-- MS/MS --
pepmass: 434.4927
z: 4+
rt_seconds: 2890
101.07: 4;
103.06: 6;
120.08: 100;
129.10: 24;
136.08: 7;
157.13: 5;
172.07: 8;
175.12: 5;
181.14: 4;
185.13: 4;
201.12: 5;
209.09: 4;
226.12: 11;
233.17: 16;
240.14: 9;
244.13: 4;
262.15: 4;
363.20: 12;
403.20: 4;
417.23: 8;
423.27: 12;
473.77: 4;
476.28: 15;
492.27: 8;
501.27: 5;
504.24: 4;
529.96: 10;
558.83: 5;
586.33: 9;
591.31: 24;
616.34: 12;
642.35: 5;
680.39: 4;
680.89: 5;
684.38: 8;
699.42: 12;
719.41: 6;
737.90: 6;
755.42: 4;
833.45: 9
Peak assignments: 120.08 F immonium | 175.12 y1 | 233.17 a2 | 244.13 b4-NH3^2 | 262.15 y2 | 363.20 y3 | 417.23 y7^2 | 473.77 y8^2 | 476.28 y4 | 492.27 y13^3 | 529.96 y14^3 | 558.83 y10^2 | 591.31 y5 | 616.34 y11^2 | 680.39 y12^2 | 680.89 y12^2 iso1 | 719.41 y6 | 737.90 y13^2 | 833.45 y7
Matches:
#1 FLDKDGLINKDLTSR, probability 0.99
Formula: C76H127N21O25 | Precursor error: +6.0 ppm | Intensity explained: 63% | Bond coverage: 13 of 14 | Residues whose order the peaks leave open: G6-L7

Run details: Organism of origin: Homo sapiens. Digestion: trypsin. The spectra were recorded with HCD fragmentation.